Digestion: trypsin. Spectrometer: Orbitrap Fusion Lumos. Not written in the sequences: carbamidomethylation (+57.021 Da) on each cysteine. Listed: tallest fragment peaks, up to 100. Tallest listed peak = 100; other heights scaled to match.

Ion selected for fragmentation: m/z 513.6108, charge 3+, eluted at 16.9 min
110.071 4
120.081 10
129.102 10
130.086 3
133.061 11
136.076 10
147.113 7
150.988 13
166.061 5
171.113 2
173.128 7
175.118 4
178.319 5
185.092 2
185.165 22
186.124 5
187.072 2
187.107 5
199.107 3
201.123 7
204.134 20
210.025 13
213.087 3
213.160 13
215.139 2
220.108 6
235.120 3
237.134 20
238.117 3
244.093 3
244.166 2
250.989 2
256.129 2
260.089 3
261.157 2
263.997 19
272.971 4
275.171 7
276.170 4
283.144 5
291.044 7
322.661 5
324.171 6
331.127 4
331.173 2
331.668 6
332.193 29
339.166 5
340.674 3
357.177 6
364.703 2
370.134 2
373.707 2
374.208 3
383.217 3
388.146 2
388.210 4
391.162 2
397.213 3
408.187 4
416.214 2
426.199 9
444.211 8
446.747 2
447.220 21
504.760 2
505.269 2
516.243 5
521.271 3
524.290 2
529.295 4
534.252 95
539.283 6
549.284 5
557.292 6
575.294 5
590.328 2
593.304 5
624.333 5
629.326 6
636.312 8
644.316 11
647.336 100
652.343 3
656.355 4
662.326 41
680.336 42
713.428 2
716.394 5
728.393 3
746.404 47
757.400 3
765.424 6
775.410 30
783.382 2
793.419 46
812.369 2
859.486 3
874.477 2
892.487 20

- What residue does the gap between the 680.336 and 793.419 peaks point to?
  The spacing of 113.083 matches leucine or isoleucine (L/I), whose residue mass is 113.084.

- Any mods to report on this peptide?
  The answer is no.

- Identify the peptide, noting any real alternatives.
  1) VHPTGTSIVLSDGAGK, 0.99

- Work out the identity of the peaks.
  [(147.113, "y1"), (204.134, "y2"), (275.171, "y3"), (332.193, "y4"), (447.220, "y5"), (534.252, "y6"), (647.336, "y7"), (324.171, "y7²⁺"), (746.404, "y8"), (373.707, "y8²⁺"), (859.486, "y9"), (524.290, "y11²⁺"), (237.134, "b2"), (593.304, "b6"), (680.336, "b7"), (340.674, "b7²⁺"), (793.419, "b8"), (397.213, "b8²⁺"), (892.487, "b9"), (446.747, "b9²⁺"), (129.102, "y1-H2O"), (130.086, "y1-NH3"), (186.124, "y2-H2O"), (187.107, "y2-NH3"), (516.243, "y6-H2O"), (629.326, "y7-H2O"), (728.393, "y8-H2O"), (364.703, "y8-H2O²⁺"), (575.294, "b6-H2O"), (662.326, "b7-H2O"), (331.668, "b7-H2O²⁺"), (775.410, "b8-H2O"), (388.210, "b8-H2O²⁺"), (874.477, "b9-H2O"), (652.343, "a7"), (765.424, "a8"), (171.113, "internal PT-CO"), (173.128, "internal SI-CO"), (185.165, "internal IV-CO"), (199.107, "internal PT"), (201.123, "internal SI"), (213.160, "internal IV"), (235.120, "internal HP"), (238.117, "internal PTG-H2O"), (244.093, "internal DGA"), (256.129, "internal PTG"), (260.089, "internal SDG"), (331.127, "internal SDGA"), (357.177, "internal PTGT"), (444.211, "internal PTGTS"), (557.292, "internal PTGTSI"), (110.071, "immonium H")]

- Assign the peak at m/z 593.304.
  Identity of m/z 593.304: b6 - the first 6 residues (VHPTGT), charge 1+.

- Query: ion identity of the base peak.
  It is y7 at m/z 647.336: the last 7 residues (LSDGAGK), charge 1+.

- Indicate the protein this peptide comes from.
  LOC495401 protein (rpa3.L, Q5U510), residues 34 to 49 (shared; other genes: 1).

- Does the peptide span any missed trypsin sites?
  Zero missed sites.